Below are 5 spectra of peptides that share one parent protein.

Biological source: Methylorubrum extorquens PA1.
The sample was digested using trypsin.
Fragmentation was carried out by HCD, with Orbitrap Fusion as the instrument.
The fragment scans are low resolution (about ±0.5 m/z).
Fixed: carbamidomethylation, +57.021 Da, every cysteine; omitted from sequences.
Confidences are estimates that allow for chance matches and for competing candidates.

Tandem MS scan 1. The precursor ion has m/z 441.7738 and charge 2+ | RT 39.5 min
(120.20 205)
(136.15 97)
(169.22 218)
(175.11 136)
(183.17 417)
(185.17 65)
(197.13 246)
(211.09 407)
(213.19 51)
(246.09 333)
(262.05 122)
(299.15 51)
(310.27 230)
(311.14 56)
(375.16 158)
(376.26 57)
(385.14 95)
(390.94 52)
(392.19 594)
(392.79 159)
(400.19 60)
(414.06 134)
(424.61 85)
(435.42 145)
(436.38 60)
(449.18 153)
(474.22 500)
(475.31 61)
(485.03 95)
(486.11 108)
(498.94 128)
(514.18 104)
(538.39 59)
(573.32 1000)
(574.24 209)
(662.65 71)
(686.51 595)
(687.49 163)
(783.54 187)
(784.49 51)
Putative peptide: VPLVVEAR (99%)
Peak annotations:
y5	573.32
y6	686.51
y7 2+	392.19
y4	474.22
y2	246.09
b2	197.13
b3	310.27
a2	169.22
y5 isotope	574.24
y7	783.54
y6 isotope	687.49
y3	375.16
y1	175.11
y4 isotope	475.31
y3 isotope	376.26
y7 isotope	784.49

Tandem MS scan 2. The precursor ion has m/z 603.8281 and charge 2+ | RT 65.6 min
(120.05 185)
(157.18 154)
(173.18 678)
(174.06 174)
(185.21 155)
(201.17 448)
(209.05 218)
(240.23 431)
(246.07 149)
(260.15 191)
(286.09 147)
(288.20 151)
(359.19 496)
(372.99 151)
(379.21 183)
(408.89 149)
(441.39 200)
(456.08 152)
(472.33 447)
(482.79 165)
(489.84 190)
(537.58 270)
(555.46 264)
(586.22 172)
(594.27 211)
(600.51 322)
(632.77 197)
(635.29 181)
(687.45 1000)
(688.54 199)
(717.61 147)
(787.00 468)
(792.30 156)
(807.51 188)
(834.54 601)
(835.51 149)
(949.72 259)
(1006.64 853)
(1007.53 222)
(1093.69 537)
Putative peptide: LSGDFSQILAR (99%)
Peak annotations:
y6	687.45
y9	1006.64
a2	173.18
y7	834.54
y10	1093.69
y3	359.19
b2	201.17
y4	472.33
b3-H2O	240.23
y5	600.51
y8	949.72
y9 isotope	1007.53
y6 isotope	688.54
F immonium	120.05
y1-H2O	157.18
b4	372.99
y2	246.07
y7-H2O 2+	408.89
y7 isotope	835.51

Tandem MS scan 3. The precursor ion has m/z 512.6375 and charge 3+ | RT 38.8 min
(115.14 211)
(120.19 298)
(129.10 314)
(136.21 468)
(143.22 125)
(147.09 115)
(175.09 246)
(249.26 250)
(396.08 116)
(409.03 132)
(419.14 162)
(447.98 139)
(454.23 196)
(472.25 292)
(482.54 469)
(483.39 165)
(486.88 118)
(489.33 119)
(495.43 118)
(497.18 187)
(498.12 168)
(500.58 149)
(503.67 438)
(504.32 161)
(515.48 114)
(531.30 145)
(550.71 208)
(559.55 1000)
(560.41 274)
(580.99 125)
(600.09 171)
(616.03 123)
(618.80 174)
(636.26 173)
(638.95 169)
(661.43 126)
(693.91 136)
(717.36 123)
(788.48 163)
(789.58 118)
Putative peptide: AAYIPLAHVKPEVK (99%)
Peak annotations:
y10 2+	559.55
Y immonium	136.21
y1-H2O	129.10
y4	472.25
y8 2+ or y4-H2O	454.23
b4 or b8 2+	419.14
y11 2+	616.03
y1	147.09

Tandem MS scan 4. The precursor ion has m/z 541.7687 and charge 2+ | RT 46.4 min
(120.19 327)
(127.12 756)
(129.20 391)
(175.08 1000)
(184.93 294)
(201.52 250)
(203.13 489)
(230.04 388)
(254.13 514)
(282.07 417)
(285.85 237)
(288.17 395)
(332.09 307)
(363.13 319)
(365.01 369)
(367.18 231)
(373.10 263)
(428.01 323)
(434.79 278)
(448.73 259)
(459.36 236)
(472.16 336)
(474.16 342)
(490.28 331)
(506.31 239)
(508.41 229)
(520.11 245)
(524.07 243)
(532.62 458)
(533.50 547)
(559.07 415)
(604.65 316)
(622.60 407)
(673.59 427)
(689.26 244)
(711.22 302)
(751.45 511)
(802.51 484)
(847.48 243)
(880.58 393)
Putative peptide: AMEFNTLTR (99%)
Peak annotations:
y1 or a2	175.08
y6	751.45
b2	203.13
p-H2O 2+	532.62
y7	880.58
y4	490.28
F immonium	120.19
y5	604.65
b3	332.09
b2-H2O	184.93
y8 2+	506.31

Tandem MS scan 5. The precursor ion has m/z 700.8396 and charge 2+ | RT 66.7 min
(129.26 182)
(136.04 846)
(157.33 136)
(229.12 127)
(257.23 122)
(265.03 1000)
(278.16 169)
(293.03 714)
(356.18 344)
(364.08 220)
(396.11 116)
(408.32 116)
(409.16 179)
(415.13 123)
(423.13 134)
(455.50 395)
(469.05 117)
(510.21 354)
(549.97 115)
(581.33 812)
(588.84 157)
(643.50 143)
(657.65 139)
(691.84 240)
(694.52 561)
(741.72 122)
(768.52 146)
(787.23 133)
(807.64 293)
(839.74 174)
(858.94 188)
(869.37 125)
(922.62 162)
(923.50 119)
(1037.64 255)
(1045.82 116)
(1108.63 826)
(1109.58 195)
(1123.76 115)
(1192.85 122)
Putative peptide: YEADDLIATYAR (99%)
Peak annotations:
a2	265.03
y10	1108.63
y5	581.33
b2	293.03
y6	694.52
y4	510.21
y7	807.64
y9	1037.64
p-H2O 2+	691.84
b3	364.08
y10 isotope	1109.58
y3	409.16
y8	922.62
y2-NH3	229.12
y8 isotope	923.50

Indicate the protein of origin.
DNA polymerase I (polA, A0A1S1P3R8).

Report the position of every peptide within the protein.
YEADDLIATYAR (132-143), AMEFNTLTR (306-314), AAYIPLAHVKPEVK (477-490), LSGDFSQILAR (669-679), VPLVVEAR (1031-1038).

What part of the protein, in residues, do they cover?
The peptides include 54 of the 1047 residues of the protein (5%).